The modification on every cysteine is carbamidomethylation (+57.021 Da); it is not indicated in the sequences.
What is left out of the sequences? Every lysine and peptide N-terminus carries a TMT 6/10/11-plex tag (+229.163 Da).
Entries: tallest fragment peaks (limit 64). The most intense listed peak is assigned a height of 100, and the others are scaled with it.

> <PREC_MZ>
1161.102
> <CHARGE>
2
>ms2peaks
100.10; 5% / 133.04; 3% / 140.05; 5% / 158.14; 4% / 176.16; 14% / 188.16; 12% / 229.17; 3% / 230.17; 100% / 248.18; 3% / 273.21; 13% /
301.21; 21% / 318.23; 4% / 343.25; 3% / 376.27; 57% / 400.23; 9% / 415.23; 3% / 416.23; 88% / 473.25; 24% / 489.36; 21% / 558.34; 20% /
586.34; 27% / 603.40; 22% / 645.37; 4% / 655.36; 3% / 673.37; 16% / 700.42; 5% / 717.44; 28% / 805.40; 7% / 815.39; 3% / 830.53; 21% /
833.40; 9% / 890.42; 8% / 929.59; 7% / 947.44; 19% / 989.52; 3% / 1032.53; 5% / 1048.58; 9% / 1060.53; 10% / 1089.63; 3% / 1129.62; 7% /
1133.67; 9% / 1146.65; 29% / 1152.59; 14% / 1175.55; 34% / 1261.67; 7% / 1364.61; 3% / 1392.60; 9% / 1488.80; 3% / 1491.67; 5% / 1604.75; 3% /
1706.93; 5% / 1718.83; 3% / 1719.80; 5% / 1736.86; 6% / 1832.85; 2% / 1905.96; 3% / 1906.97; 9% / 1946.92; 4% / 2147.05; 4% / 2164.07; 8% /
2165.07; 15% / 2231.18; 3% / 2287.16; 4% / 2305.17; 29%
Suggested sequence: ADGLSCGGIDGCVLNNLK
Confidence: secure
Calculated mass: 2320.1921 Da | Intensity explained: 79% | Cleavages seen: 17 of 17 | Source protein: EGF-like domain-containing protein (NEMVEDRAFT_v1g216821, A7SSL3) | Position in protein: 491-508 | Organism: Nematostella vectensis
Annotation: imm C(cam) 133.04, cleaved tag 230.17, a1 273.21, b1 301.21, y1 376.27, b2 416.23, b3 473.25, y2 489.36, a4 558.34, b4 586.34, y3 603.40, a5 645.37, b5-H2O 655.36, b5 673.37, y4-NH3 700.42, y4 717.44, a6 805.40, b6-H2O 815.39, y5 830.53, b6 833.40, b7 890.42, y6 929.59, b8 947.44, a9 1032.53, b9 1060.53, y7 1089.63, y8-NH3 1129.62, y8 1146.65, parent-NH3 2+ 1152.59, b10 1175.55, y9 1261.67, a12 1364.61, b12 1392.60, y12 1488.80, b13 1491.67, b14 1604.75, b16 1832.85, y16 1905.96

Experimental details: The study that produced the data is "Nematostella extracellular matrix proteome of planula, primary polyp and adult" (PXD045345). Sample organism: Nematostella vectensis. Sample details: material: decellularized mesoglea (extracellular matrix). The digestion used trypsin. The peptides were measured on Q Exactive.